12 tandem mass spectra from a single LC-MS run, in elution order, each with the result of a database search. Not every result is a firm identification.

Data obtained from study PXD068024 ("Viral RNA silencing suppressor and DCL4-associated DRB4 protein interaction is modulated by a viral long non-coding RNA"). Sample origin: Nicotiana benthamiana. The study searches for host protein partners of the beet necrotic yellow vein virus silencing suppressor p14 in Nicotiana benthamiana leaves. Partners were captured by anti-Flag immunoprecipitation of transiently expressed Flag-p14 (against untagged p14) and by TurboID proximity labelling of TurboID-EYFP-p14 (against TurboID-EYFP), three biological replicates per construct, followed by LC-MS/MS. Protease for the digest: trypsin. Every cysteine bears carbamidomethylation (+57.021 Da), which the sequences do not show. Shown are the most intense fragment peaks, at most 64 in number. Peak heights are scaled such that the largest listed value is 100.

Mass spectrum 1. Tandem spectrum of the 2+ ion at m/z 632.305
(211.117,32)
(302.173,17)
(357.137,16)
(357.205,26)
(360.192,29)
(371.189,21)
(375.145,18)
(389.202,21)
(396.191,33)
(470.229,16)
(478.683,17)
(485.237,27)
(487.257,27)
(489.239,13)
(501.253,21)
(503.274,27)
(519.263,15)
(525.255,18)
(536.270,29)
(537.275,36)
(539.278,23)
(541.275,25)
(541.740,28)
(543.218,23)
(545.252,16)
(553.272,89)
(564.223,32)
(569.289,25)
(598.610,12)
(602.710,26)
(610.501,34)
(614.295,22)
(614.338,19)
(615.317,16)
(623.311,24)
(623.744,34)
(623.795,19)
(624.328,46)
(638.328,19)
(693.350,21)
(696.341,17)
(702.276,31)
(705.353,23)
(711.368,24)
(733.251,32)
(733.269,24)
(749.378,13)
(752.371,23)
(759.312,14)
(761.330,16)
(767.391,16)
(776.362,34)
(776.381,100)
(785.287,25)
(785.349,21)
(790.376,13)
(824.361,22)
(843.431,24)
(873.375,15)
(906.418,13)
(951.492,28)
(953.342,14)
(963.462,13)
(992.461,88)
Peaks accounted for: 470.229 is b5-H2O, 503.274 is y4, 545.252 is b6, 553.272 is y10++, 623.311 is precursor-H2O++, 623.795 is precursor-NH3++, 761.330 is b8, 776.381 is y7, 992.461 is y9
Interpretation: SAISEGESQDIK (prob. 0.90)

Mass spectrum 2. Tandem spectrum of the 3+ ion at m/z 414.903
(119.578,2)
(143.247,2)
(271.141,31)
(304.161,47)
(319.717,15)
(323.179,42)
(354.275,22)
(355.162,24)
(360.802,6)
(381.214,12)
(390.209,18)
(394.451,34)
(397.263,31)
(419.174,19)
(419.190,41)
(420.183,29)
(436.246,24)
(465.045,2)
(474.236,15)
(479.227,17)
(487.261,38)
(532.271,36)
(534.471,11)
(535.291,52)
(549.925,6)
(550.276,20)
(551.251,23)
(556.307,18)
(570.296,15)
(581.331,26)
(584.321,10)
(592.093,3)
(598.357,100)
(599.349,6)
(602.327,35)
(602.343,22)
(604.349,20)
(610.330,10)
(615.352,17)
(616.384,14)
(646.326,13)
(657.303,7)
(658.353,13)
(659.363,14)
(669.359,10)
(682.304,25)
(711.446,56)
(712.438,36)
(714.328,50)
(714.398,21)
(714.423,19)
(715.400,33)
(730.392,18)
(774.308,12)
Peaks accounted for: 304.161 is y2, 323.179 is y5++, 419.190 is y3, 532.271 is y4, 556.307 is y9-H2O++, 581.331 is b5-NH3, 598.357 is b5, 711.446 is b6
Interpretation: LIKNEIIDER (prob. 0.90)

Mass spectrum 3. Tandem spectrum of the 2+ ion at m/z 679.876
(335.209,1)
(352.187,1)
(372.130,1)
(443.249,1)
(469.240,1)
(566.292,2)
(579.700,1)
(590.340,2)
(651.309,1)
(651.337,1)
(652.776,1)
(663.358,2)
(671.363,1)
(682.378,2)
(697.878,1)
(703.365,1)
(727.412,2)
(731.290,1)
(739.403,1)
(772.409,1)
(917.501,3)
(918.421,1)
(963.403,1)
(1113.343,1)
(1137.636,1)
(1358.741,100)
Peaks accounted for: 352.187 is y7++, 671.363 is precursor-NH3++, 703.365 is y7, 727.412 is b7, 917.501 is y9, 1358.741 is precursor
Interpretation: GLRDTIASGIEAR (prob. 0.90)

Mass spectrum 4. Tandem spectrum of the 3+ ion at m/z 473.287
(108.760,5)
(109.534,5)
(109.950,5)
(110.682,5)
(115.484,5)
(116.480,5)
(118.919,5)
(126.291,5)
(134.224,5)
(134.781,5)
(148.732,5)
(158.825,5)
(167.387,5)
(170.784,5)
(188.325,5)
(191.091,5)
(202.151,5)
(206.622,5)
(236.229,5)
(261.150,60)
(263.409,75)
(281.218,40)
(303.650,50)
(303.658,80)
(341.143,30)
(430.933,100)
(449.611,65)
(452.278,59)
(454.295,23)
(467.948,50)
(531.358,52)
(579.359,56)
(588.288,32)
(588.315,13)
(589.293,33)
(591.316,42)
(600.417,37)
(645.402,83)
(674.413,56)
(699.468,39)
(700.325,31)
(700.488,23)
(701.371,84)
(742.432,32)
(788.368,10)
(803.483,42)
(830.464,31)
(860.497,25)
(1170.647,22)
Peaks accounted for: 303.650 is b6++, 341.143 is b4, 449.611 is y12+++, 579.359 is b11++, 588.288 is b6-H2O, 600.417 is y5, 645.402 is y11++, 699.468 is y6, 701.371 is b7-H2O
Interpretation: AGPDKHLVLLLNK (prob. 0.99)

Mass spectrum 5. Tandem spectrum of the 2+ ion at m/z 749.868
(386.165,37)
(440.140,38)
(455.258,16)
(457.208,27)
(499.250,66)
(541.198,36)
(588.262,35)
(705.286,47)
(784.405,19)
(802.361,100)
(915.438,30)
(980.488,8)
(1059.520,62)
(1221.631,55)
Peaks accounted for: 455.258 is b4, 457.208 is y3, 588.262 is y4, 802.361 is y6, 915.438 is y7, 980.488 is y8-CH4SO
Interpretation: VVQQEIVDMYM(+15.99)K (prob. 0.75); else VVQQEIVDM(+15.99)YMK (prob. 0.15)

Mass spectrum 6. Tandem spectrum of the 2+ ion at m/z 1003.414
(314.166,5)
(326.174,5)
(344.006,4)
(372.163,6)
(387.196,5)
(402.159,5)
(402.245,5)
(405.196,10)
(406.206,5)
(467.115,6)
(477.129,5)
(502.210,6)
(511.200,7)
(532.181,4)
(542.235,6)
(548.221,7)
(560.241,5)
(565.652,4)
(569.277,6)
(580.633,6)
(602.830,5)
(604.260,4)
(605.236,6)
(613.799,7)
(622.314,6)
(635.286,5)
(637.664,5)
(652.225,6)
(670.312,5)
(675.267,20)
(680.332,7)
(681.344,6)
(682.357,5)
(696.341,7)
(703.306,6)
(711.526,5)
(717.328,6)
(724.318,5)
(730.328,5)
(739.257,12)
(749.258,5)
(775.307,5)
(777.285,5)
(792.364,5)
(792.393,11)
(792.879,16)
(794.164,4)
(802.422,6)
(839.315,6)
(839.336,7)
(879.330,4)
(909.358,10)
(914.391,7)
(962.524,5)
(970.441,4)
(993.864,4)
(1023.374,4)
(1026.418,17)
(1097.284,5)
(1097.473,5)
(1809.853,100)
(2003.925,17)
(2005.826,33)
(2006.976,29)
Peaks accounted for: 314.166 is b3, 405.196 is y3, 542.235 is b5-H2O, 560.241 is b5, 675.267 is b6, 681.344 is y5, 909.358 is b8, 1026.418 is y8, 1097.473 is y9, 2005.826 is precursor
Interpretation: VVDMDDYAADDDLYEEK (prob. 0.90)

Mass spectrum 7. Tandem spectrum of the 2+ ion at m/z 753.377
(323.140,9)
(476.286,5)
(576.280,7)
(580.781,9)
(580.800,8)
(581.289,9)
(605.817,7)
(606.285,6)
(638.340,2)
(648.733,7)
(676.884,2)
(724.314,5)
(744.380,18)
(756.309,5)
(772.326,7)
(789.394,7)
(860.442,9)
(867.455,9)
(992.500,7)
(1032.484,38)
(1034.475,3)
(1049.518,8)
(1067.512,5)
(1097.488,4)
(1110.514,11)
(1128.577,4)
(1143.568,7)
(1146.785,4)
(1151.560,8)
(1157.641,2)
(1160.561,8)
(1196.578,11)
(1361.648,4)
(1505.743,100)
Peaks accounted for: 580.781 is y10++, 744.380 is precursor-H2O++, 789.394 is y7, 1032.484 is y9, 1049.518 is b10, 1143.568 is y10-NH3, 1160.561 is y10, 1196.578 is b11, 1505.743 is precursor
Interpretation: TMLKNEGFGAFYK (prob. 0.90)

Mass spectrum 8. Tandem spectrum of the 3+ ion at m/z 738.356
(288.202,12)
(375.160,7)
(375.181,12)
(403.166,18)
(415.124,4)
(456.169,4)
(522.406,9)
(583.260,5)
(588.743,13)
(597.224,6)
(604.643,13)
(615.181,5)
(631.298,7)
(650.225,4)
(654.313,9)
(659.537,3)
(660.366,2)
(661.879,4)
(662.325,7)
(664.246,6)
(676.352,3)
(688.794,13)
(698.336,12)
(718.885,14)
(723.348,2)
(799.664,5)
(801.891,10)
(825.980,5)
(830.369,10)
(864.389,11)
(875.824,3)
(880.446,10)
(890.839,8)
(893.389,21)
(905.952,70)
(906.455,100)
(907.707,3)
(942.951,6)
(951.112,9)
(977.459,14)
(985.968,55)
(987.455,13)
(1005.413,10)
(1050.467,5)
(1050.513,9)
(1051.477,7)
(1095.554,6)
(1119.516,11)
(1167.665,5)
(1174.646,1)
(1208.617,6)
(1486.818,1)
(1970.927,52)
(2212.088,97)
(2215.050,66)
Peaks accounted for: 288.202 is y2, 403.166 is b3, 597.224 is b5-NH3, 718.885 is y12++, 880.446 is y7, 905.952 is y15++, 906.455 is y15++ isotope, 977.459 is y16-NH3++, 985.968 is y16++, 1095.554 is y9, 1208.617 is y10, 1970.927 is y16
Interpretation: IECPNYDLIQSGKDYEIR (prob. 0.90)

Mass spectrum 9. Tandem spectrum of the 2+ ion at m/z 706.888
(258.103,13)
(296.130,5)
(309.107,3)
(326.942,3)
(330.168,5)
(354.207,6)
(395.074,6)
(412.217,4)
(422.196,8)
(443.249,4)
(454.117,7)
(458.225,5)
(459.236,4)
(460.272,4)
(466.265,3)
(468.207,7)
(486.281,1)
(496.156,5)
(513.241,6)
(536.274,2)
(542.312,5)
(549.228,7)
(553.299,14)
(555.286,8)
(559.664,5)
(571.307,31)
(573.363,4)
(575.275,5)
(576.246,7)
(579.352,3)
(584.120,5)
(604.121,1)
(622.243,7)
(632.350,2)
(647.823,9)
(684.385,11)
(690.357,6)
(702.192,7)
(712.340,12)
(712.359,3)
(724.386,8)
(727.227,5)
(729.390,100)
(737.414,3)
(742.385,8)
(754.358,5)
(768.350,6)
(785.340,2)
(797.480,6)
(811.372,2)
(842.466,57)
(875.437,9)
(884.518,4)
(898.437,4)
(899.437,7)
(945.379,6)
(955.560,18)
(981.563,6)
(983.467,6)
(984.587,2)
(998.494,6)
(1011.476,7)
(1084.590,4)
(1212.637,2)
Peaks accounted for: 330.168 is b3, 458.225 is b4, 542.312 is y10++, 553.299 is b5-H2O, 571.307 is b5, 684.385 is b6, 712.359 is y7-NH3, 729.390 is y7, 842.466 is y8, 955.560 is y9, 1212.637 is y11
Interpretation: SLEQIIPGVETAR (prob. 0.90)

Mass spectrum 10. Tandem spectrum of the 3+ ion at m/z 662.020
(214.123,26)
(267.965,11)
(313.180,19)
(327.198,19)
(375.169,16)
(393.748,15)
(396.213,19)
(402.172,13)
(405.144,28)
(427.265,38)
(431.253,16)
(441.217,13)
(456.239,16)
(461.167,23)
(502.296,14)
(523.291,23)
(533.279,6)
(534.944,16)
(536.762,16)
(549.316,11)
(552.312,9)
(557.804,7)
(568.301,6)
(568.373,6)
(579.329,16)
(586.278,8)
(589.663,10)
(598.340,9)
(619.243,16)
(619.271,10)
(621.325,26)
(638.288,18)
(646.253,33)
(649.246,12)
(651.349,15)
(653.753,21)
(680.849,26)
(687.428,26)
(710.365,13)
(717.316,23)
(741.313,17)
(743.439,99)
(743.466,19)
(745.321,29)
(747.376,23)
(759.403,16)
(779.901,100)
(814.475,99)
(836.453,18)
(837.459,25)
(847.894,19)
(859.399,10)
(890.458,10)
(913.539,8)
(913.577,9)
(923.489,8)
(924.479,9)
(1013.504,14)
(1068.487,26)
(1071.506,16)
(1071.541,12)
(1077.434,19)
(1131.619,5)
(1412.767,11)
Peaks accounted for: 375.169 is internal-M(+15.99)VAG, 431.253 is y4, 502.296 is y5, 557.804 is y12-NH3++, 680.849 is y15++, 743.439 is y8, 779.901 is y17++, 814.475 is y9, 836.453 is y18++, 913.539 is y10, 924.479 is b10, 1071.506 is b11, 1131.619 is y12
Interpretation: NVVLPTGGDAM(+15.99)VAGLAAANVK (prob. 0.99)

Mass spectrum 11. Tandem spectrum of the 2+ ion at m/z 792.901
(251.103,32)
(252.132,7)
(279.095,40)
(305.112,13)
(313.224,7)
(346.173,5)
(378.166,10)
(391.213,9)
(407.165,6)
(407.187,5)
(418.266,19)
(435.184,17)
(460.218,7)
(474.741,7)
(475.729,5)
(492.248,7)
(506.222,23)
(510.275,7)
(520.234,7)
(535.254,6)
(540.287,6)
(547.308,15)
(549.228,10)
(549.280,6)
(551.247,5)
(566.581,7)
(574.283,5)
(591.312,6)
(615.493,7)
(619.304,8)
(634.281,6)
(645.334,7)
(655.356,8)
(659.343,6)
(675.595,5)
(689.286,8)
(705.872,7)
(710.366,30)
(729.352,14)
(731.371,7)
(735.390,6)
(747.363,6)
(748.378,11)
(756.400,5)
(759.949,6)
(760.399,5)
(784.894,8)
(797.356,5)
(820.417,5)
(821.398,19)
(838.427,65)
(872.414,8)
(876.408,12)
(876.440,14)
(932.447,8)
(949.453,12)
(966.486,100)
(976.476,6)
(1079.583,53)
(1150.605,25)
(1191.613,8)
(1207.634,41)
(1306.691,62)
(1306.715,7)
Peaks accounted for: 251.103 is a2, 279.095 is b2, 313.224 is y3-H2O, 378.166 is b3, 418.266 is y4, 435.184 is b4, 474.741 is y8-H2O++, 506.222 is b5, 540.287 is y9++, 547.308 is y5, 549.228 is internal-QQYE, 591.312 is a6, 619.304 is b6, 645.334 is y12-NH3++, 710.366 is y6, 729.352 is b7-H2O, 735.390 is y13++, 747.363 is b7, 820.417 is y7-H2O, 821.398 is y7-NH3, 838.427 is y7, 949.453 is y8-NH3, 966.486 is y8, 1079.583 is y9, 1150.605 is y10, 1207.634 is y11, 1306.691 is y12
Interpretation: DYVGALQQYESALK (prob. 0.99)

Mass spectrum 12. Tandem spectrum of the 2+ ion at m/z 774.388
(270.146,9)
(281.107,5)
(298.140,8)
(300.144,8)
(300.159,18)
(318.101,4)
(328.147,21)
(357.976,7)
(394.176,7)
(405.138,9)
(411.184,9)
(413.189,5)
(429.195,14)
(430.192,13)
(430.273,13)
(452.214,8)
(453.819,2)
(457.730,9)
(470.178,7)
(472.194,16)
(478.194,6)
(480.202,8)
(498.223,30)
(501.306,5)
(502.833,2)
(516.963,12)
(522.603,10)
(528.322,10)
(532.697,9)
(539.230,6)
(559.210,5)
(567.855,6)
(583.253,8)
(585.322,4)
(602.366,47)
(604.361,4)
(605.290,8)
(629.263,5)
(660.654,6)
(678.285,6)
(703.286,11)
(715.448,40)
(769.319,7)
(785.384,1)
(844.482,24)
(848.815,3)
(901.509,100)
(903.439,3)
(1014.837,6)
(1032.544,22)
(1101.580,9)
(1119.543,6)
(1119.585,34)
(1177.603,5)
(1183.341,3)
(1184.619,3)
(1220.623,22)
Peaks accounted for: 300.159 is a3, 328.147 is b3, 405.138 is internal-SMGE, 411.184 is b4-H2O, 429.195 is b4, 430.273 is y4, 498.223 is b5-H2O, 501.306 is y5, 585.322 is y6-NH3, 602.366 is y6, 629.263 is b6-H2O, 715.448 is y7, 844.482 is y8, 901.509 is y9, 1032.544 is y10, 1101.580 is y11-H2O, 1119.585 is y11, 1220.623 is y12
Interpretation: (+42.01)-ADVTSMGEITAIAAR (prob. 0.99)